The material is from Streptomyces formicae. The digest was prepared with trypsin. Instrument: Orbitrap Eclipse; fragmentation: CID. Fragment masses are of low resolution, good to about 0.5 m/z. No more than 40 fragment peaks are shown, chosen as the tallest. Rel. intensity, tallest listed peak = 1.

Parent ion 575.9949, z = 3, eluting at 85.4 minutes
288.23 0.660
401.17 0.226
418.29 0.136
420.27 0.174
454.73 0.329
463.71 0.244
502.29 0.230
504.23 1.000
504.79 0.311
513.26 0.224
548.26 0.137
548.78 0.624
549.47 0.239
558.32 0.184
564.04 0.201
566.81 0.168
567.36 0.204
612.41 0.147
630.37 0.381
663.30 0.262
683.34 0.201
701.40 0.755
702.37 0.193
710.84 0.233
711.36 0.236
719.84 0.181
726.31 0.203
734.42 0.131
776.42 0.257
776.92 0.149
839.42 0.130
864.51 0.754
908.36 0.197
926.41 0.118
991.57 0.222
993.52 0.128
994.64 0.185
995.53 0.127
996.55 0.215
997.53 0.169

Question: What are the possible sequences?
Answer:
* [TMTpro]-EYELSVAQTILR: near certain

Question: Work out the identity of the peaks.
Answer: 504.23 b6-H2O(2+), 701.40 y6, 288.23 y2, 548.78 b7(2+), 630.37 y5, 663.30 b9(2+), 776.42 b11(2+), 710.84 b10-H2O(2+), 502.29 y4, 401.17 y3, 513.26 b6(2+), 726.31 b3, 908.36 b5-H2O, 702.37 y6 M+1, 719.84 b10(2+), 839.42 b4, 926.41 b5